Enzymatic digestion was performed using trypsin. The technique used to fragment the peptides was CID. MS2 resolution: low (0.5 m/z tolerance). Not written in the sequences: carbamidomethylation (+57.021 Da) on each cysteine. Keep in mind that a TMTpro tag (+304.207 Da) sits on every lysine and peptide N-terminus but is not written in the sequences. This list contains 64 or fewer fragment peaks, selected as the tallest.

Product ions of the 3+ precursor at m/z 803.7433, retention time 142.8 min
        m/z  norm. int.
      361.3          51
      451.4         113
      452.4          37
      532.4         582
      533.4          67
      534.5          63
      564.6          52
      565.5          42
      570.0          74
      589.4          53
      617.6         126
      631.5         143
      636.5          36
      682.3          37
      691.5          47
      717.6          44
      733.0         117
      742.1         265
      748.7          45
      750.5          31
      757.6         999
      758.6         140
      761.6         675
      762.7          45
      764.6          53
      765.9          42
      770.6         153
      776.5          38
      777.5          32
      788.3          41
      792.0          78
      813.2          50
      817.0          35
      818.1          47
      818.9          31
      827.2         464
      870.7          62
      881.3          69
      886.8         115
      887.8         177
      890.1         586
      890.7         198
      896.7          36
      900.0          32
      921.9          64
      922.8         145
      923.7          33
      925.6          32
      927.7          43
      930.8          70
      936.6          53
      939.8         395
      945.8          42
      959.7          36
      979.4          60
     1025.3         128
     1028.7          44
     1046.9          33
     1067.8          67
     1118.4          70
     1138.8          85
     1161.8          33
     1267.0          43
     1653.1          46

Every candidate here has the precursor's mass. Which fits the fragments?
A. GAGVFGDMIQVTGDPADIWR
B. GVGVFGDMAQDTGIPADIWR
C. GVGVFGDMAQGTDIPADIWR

Answer: B (GVGVFGDMAQDTGIPADIWR). Matching the b and y ions to the spectrum gives 5 for A, 15 for B and 13 for C.

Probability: 99%
Fragment ions: 361.3 y2, 589.4 y4, 617.6 b4, 636.5 y11^2+, 691.5 b11^2+, 733.0 b12-H2O^2+, 742.1 b12^2+, 757.6 y6, 758.6 y6 13C, 761.6 b13-H2O^2+, 764.6 b5, 770.6 b13^2+, 818.1 b14-H2O^2+, 827.2 b14^2+, 870.7 y7, 927.7 y8, 936.6 b7, 959.7 b17-H2O^2+, 1028.7 y9, 1067.8 b8, 1118.4 b19^2+, 1138.8 b9, 1267.0 b10, 1653.1 b14